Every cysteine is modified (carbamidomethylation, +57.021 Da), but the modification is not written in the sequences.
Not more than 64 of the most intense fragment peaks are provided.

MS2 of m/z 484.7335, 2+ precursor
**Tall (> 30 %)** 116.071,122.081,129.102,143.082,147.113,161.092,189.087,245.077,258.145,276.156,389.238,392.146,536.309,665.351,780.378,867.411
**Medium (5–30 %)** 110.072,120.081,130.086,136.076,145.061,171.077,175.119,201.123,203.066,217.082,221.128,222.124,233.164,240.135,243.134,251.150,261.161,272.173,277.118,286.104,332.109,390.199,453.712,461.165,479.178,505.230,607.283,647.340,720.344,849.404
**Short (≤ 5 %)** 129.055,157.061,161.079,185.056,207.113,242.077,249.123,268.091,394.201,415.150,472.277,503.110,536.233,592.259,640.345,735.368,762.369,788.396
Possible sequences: {"TSDEFIEK": "99%"}
Mods: none | Error: +2.7 ppm | Intensity explained: 72% | Cleavages seen: 7 of 7 | Protein match: Sorting nexin-11 (SNX11, Q9Y5W9) | Residues: 91-98 | Species: Homo sapiens | Observed mass: 967.452 Da | Residues whose order the peaks leave open: none
Peak annotations:
120.081  imm. F
129.102  y1-H2O
130.086  y1-NH3
147.113  y1
161.092  a2
171.077  b2-H2O
185.056  int. SD-H2O
189.087  b2
203.066  int. SD
217.082  int. DE-CO
233.164  int. FI-CO
243.134  int. IE
245.077  int. DE
249.123  int. EF-CO
258.145  y2-H2O
261.161  int. FI
276.156  y2
277.118  int. EF
286.104  b3-H2O
332.109  int. SDE
389.238  y3
392.146  int. DEF
415.150  b4-H2O
479.178  int. SDEF
505.230  int. DEFI
536.309  y4
647.340  y5-H2O
665.351  y5
762.369  y6-H2O
780.378  y6
849.404  y7-H2O
867.411  y7

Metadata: The material is from Homo sapiens. These are HCD spectra.